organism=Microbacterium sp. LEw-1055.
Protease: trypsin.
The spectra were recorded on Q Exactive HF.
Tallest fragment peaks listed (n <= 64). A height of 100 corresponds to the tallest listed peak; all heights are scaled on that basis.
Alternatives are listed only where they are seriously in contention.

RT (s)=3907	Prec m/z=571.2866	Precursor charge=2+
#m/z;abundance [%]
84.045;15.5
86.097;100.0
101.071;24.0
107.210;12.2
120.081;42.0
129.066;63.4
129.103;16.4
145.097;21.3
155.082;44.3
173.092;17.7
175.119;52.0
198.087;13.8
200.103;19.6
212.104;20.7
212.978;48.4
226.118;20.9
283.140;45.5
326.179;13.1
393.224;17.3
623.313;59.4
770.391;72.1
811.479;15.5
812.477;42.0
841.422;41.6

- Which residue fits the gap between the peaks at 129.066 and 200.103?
  Delta = 71.037; match: alanine (A) (residue mass 71.037).

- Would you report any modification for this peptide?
  No, there is none to report.

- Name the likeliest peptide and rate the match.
  AGATAFTEFAR
Certainty: secure, 99%

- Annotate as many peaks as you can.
  770.39,y6
129.07,b2
623.31,y5
175.12,y1
283.14,b4-H2O
155.08,internal-AT-H2O
120.08,imm F
841.42,y7
101.07,a2
145.10,internal-AT-CO
200.10,b3
173.09,internal-AT
393.22,y3
84.05,imm E-H2O